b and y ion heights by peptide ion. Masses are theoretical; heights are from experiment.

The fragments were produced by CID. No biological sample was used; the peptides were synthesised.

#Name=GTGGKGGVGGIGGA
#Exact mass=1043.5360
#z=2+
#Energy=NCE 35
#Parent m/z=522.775
      m/z      相対強度        帰属
=============================
  159.076         2        b2
  204.098        30        y3
  273.119         2        b4
  317.182         7        y4
  364.688         1    b10^2+
  374.203        12        y5
  401.214         9        b5
  415.230         3    y11^2+
  421.230        10    b11^2+
  431.225        35        y6
  443.741        49    y12^2+
  449.741        26    b12^2+
  458.236        10        b6
  478.251        51    b13^2+
  494.265         4    y13^2+
  515.257        10        b7
  530.293         3        y7
  587.315         4        y8
  614.326        44        b8
  644.336        16        y9
  671.347        20        b9
  728.369        22       b10
  772.431         4       y10
  829.453         5       y11
  841.453       100       b11
  886.474        18       y12
  898.474        19       b12
//

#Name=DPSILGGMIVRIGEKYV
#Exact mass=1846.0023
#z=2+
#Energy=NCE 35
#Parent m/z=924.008
      m/z      相対強度        帰属
=============================
  409.245         1        y3
  526.287         3        b5
  583.309         2        b6
  595.309         2        y5
  640.330         1        b7
  708.393         2        y6
  717.911         3    y13^2+
  719.890         1    b14^2+
  771.371         3        b8
  774.453         2    y14^2+
  783.937         2    b15^2+
  817.969         4    y15^2+
  864.494         7        y7
  865.469        17    b16^2+
  866.495       100    y16^2+
  884.455         3        b9
  963.562         6        y8
  983.523         2       b10
 1076.646         4        y9
 1139.624         3       b11
 1207.687         2       y10
 1252.708         4       b12
 1264.708         5       y11
 1309.730         1       b13
 1321.730        13       y12
 1434.814         6       y13
 1438.772         3       b14
//

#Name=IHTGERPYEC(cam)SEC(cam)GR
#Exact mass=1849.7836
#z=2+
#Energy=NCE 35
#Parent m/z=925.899
      m/z      相対強度        帰属
=============================
  352.198         8        b3
  392.171        34        y3
  409.219         2        b4
  521.214         6        y4
  538.262        12        b5
  608.246        11        y5
  622.280         2    b10^2+
  657.272        49    y10^2+
  694.363        40        b6
  721.793         4    y11^2+
  730.317         4    b12^2+
  750.304        13    y12^2+
  768.276        66        y6
  791.416         6        b7
  800.828        24    y13^2+
  810.333         2    b13^2+
  838.843        14    b14^2+
  869.357        10    y14^2+
  897.319        12        y7
  954.479         9        b8
 1060.382         5        y8
 1083.522        59        b9
 1157.435       100        y9
 1243.552         4       b10
 1313.536        11       y10
 1330.584         2       b11
 1442.579         4       y11
 1459.627        35       b12
 1676.679         8       b14
//